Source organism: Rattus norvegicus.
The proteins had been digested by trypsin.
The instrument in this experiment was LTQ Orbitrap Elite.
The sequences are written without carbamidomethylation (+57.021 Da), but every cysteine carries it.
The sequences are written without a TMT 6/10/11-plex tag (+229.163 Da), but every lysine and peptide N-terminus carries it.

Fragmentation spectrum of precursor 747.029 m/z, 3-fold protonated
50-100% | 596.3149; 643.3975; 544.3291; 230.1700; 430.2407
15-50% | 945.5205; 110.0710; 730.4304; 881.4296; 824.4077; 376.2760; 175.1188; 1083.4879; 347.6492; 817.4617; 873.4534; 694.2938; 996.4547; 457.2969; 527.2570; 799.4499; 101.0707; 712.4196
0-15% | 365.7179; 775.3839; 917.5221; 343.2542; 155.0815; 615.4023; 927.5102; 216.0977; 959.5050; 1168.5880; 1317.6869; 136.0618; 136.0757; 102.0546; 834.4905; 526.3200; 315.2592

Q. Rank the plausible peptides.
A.
#1 INSVSSQLSDGPMPS(ph)PSAR [98%]

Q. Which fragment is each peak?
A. [(596.3149, "y6-98"), (643.3975, "b4"), (544.3291, "b3"), (230.1700, "whole tag"), (430.2407, "y4"), (945.5205, "b7"), (730.4304, "b5"), (881.4296, "y9-98"), (824.4077, "y8-98"), (175.1188, "y1"), (1083.4879, "y11-98"), (347.6492, "y6(2+)"), (817.4617, "b6"), (694.2938, "y6"), (996.4547, "y10-98"), (457.2969, "b2"), (799.4499, "b6-18"), (101.0707, "Q immonium"), (712.4196, "b5-18"), (917.5221, "a7"), (343.2542, "b1"), (155.0815, "int(GP)"), (615.4023, "a4"), (927.5102, "b7-18"), (216.0977, "int(SQ)"), (1317.6869, "b11"), (526.3200, "b3-18"), (315.2592, "a1")]

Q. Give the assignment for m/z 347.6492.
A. That's y6(2+) at m/z 347.6492, in other words the last 6 residues (PSPSAR), charge 2+.

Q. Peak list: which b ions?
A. b1, b2, b3, b4, b5, b6, b7 and b11.

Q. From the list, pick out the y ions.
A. y1, y4 and y6.